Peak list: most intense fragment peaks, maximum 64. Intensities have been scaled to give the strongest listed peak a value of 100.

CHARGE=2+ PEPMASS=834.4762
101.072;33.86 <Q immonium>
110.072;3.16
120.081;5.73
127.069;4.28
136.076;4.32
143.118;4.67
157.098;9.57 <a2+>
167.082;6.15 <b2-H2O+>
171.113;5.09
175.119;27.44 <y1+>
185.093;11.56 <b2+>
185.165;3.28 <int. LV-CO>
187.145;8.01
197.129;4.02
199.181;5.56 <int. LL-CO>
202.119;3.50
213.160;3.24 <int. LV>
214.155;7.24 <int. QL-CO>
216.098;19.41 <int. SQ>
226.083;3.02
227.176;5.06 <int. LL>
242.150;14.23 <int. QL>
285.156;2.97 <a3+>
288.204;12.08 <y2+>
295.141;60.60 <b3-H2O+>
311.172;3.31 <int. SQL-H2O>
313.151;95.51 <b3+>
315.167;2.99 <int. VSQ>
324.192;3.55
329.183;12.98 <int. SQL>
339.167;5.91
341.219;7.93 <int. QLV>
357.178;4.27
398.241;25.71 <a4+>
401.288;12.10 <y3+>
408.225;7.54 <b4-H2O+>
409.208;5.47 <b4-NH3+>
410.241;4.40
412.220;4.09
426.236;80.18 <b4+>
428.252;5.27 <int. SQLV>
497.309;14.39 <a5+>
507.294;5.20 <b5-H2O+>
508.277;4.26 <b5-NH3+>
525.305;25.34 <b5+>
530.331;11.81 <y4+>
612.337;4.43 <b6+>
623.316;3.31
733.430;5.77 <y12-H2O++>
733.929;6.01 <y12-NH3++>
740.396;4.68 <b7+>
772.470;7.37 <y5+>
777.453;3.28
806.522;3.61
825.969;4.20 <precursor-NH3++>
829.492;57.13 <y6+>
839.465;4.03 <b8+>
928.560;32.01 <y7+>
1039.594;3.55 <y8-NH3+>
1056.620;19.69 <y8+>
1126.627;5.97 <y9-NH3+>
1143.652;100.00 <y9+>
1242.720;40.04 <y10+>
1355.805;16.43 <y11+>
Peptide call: PSQLVSQVGK(gg)ELLR
Assignment confidence: confident
Could also be: none found
PTMs: a diglycine remnant of ubiquitin on K10
Calculated mass: 1666.9366 Da
Precursor error: +0.7 ppm
Matched intensity: 92%
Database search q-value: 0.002
Protein: DNA damage-inducible transcript 4 protein (DDIT4, Q9NX09)
Protein positions: 120-133
Neutral mass: 1666.938 Da
Peptide ends: one end was not made by the enzyme
Residues whose order the peaks leave open: P1-S2

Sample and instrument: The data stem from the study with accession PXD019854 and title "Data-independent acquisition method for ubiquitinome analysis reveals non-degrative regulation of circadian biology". Species: Homo sapiens. Sample conditions: strain: U2OS; material: cells; treatment: MG132 (proteasome inhibitor); dose: 10 µM; time: 4 h; medium: DMEM with 10% fetal bovine serum; extract: diGly (K-ε-GG) antibody enrichment; fraction: pool P2. Proteins were proteolysed with trypsin. Tandem mass spectra were obtained on Q Exactive by means of HCD fragmentation.